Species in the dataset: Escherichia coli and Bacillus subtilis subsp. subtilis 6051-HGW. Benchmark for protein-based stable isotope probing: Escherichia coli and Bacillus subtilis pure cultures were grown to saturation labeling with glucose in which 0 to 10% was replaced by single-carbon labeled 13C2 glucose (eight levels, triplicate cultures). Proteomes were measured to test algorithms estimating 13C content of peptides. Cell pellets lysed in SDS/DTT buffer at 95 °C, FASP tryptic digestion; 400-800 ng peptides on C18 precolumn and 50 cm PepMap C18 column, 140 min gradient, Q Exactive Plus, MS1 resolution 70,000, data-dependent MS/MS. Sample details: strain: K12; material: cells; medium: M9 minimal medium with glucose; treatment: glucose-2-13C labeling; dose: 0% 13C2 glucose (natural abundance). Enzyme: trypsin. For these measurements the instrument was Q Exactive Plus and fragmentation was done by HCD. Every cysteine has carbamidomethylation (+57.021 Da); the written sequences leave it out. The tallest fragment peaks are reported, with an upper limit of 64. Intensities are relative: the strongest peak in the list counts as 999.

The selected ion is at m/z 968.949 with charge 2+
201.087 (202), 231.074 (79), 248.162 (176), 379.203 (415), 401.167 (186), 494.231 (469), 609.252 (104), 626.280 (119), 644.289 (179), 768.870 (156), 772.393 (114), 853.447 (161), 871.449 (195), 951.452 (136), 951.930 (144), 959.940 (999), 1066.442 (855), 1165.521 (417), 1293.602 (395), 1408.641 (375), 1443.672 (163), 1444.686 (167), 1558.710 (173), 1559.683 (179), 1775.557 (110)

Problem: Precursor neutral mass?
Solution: First m/z − 1.00728, then × 2: 1935.883 Da.

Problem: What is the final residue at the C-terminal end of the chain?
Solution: Lysine, K.

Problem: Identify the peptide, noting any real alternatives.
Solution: EAAEKDKVSNQQDDMTK
Confidence: 0.99
Other contenders: nothing close

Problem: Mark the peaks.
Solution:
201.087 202 b2
231.074 79 ?
248.162 176 y2
379.203 415 y3
401.167 186 b4
494.231 469 y4
609.252 104 y5
626.280 119 b6-H2O
644.289 179 b6
768.870 156 y13 2+
772.393 114 b7
853.447 161 b8-H2O
871.449 195 b8
951.452 136 ?
951.930 144 ?
959.940 999 prec-H2O 2+
1066.442 855 y9
1165.521 417 y10
1293.602 395 y11
1408.641 375 y12
1443.672 163 b13
1444.686 167 b13 13C
1558.710 173 b14
1559.683 179 ?
1775.557 110 ?

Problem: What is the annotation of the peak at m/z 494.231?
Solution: Assignment for m/z 494.231: y4, i.e. the last 4 residues (DMTK), charge 1+.

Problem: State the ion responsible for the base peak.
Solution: The peak at m/z 959.940 is the ion prec-H2O 2+, which here means the whole peptide after loss of water.

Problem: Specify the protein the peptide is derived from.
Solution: Translation initiation factor IF-2 (infB, P0A706, Escherichia coli), residues 151 to 167.

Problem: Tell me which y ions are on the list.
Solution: y2, y3, y4, y5, y9, y10, y11, y12 and y13.